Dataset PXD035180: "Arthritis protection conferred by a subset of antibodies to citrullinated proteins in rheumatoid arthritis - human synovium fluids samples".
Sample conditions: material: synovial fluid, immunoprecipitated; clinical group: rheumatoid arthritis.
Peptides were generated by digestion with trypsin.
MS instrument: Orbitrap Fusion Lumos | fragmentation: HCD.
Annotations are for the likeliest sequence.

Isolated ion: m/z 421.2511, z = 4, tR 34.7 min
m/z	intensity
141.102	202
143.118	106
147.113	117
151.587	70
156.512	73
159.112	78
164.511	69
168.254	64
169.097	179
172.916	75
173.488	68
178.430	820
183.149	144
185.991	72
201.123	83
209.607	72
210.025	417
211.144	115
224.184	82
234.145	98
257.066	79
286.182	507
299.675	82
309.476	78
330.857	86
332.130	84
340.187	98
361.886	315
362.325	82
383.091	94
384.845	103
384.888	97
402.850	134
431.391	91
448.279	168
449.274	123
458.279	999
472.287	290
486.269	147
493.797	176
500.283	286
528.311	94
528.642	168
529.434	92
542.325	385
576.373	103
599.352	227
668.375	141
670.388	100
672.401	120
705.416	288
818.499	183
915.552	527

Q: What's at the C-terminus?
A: K, lysine.

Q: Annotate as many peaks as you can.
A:
147.11	y1
234.15	y2
448.28	y4
576.37	y5
705.42	y6
818.50	y7
915.55	y8
458.28	y8(2+)
493.80	y9(2+)
542.33	y10(2+)
361.89	y10(3+)
528.31	y15(3+)
486.27	b5
599.35	b6
449.27	y8-H2O(2+)
169.10	b2-H2O
159.11	a2
183.15	internal LP-CO
201.12	internal IS
211.14	internal LP
340.19	internal PIE
528.64	y15(3+) iso1

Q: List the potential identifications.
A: VSNKGLPAPIEKTISK
Conf.: 99%
Alternative assignments: none

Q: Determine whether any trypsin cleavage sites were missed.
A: Yes, 2; the enzyme did not cut after K4 and K12.

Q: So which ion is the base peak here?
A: Ion: y8(2+). m/z: 458.279. Corresponds to the last 8 residues (PIEKTISK), charge 2+.

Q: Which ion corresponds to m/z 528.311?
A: At m/z 528.311: y15(3+), corresponding to the last 15 residues (SNKGLPAPIEKTISK), charge 3+.

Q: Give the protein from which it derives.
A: Immunoglobulin heavy constant gamma 2 (IGHG2, P01859), residues 202 to 217.